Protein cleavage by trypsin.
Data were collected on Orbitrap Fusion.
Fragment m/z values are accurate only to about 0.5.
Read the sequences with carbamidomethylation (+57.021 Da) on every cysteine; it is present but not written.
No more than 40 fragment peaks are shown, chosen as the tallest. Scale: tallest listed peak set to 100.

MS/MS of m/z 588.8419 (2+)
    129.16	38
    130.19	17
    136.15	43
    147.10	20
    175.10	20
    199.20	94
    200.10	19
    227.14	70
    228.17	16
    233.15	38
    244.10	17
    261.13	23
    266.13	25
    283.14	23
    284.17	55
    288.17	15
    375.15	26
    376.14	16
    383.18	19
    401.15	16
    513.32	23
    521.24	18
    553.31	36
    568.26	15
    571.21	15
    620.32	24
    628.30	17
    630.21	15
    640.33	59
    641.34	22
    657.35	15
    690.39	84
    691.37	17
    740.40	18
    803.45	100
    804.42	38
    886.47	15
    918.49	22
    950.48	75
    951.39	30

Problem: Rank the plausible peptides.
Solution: ILFYSGIVHK
Probability: 0.99

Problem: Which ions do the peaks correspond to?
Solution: {"y7": 803.45, "a2": 199.20, "y8": 950.48, "b2": 227.14, "y6": 640.33, "y2": 284.17, "Y immonium": 136.15, "y7 13C": 804.42, "y1-H2O": 129.16, "y5": 553.31, "y8 13C": 951.39, "y2-H2O": 266.13, "y6 13C": 641.34, "y1": 147.10, "y3": 383.18}

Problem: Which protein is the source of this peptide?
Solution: Elongation factor G 1 (fusA1, Q118Z3), residues 30 to 39.

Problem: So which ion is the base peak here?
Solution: The peak at m/z 803.45 is y7: the last 7 residues (YSGIVHK), charge 1+.